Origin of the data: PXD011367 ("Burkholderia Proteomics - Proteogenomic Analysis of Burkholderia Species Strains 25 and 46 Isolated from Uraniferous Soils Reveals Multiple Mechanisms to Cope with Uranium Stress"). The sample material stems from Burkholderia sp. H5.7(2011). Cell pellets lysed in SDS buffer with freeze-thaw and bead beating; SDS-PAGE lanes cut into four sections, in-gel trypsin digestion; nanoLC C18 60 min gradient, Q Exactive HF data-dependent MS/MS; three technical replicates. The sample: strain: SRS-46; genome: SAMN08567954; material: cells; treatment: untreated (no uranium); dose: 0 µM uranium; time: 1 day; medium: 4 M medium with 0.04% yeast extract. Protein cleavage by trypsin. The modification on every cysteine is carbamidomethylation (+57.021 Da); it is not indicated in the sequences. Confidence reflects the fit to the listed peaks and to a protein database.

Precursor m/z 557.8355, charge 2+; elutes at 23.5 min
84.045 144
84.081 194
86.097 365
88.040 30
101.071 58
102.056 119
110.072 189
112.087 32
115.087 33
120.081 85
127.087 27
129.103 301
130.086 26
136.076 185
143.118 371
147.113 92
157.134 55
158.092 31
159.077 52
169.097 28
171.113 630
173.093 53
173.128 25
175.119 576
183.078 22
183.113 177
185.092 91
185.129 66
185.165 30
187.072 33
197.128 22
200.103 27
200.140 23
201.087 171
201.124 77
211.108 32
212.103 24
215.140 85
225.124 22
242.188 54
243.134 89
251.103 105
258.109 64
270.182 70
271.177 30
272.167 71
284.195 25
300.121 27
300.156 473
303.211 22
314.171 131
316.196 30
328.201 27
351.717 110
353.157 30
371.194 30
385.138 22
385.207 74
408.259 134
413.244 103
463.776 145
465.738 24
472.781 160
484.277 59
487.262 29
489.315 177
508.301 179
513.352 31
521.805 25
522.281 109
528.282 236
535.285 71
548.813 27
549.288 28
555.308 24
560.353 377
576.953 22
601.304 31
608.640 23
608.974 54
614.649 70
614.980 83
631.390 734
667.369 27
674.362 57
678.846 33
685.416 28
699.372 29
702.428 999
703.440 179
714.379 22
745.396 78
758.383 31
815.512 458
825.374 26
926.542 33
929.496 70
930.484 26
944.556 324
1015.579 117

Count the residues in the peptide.
A total of 11 residues.

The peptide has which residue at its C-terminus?
Arginine (R)

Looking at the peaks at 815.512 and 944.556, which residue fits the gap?
The spacing comes out at 129.044. That corresponds to glutamate (E), residue mass 129.043.

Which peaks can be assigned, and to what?
m/z 175.12: y1+ +R
m/z 303.21: y2+ +K
m/z 489.32: y4+ +SV
m/z 560.35: y5+ +A
m/z 631.39: y6+ +A
m/z 316.20: y6++
m/z 702.43: y7+ +A
m/z 351.72: y7++
m/z 815.51: y8+ +L
m/z 408.26: y8++
m/z 944.56: y9+ +E
m/z 472.78: y9++
m/z 508.30: y10++ +A
m/z 171.11: b2+ +VA
m/z 300.16: b3+ +E
m/z 413.24: b4+ +L
m/z 484.28: b5+ +A
m/z 158.09: y1-NH3+
m/z 272.17: y5-NH3++
m/z 926.54: y9-H2O+
m/z 463.78: y9-H2O++
m/z 143.12: a2+
m/z 157.13: internal-LA-CO
m/z 159.08: internal-AS
m/z 173.09: internal-AE-CO
m/z 183.08: internal-AE-H2O
m/z 185.13: internal-LA
m/z 201.09: internal-AE
m/z 215.14: internal-EL-CO
m/z 225.12: internal-EL-H2O
m/z 243.13: internal-EL
m/z 314.17: internal-AEL
m/z 385.21: internal-AELA
m/z 84.05: immonium E-H2O
m/z 84.08: immonium K-NH3
m/z 86.10: immonium L/I
m/z 102.06: immonium E
m/z 112.09: immonium R-NH3

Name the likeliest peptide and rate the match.
VAELAAASVKR
P(correct): 99%